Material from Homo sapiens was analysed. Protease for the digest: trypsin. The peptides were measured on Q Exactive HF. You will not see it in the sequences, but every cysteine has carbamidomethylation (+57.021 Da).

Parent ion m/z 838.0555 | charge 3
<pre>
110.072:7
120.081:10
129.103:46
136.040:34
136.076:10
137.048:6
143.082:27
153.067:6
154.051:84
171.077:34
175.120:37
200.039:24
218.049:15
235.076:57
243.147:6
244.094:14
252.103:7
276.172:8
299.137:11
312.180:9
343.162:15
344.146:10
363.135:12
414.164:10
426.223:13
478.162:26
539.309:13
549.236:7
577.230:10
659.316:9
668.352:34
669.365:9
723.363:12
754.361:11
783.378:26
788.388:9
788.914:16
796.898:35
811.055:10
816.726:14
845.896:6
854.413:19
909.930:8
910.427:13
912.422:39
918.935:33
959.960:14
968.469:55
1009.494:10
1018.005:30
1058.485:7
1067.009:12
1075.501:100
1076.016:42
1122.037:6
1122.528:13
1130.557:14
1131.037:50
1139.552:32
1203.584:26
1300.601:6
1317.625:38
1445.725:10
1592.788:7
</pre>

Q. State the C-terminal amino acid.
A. Arginine [R].

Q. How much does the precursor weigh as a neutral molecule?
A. The value is 2511.145 Da, the product of (m/z − 1.00728) and 3.

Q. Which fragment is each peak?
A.
175.120 y1
312.180 y2
426.223 y3
539.309 y4
668.352 y5
783.378 y6
912.422 y7
1203.584 y9
1317.625 y10
659.316 y10^2+
1445.725 y11
723.363 y11^2+
1592.788 y12
796.898 y12^2+
854.413 y13^2+
918.935 y14^2+
968.469 y15^2+
1018.005 y16^2+
1139.552 y18^2+
235.076 b2
363.135 b3
478.162 b4
577.230 b5
1300.601 y10-NH3
788.388 y12-NH3^2+
845.896 y13-NH3^2+
909.930 y14-H2O^2+
910.427 y14-NH3^2+
959.960 y15-NH3^2+
1009.494 y16-NH3^2+
1067.009 y17-NH3^2+
1131.037 y18-NH3^2+
171.077 b2-CH4SO
299.137 b3-CH4SO
414.164 b4-CH4SO
549.236 a5
816.726 parent-CH4SO^3+
243.147 KN internal
244.094 QD internal
276.172 FK internal
343.162 QDV internal
344.146 VED internal
110.072 immonium H
120.081 immonium F
136.076 immonium Y

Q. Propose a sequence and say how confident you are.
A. SM(ox)QDVVEDFKNKYEDEINHR - 0.99

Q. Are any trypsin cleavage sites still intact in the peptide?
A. Yes: after K10 and K12 (2 in all).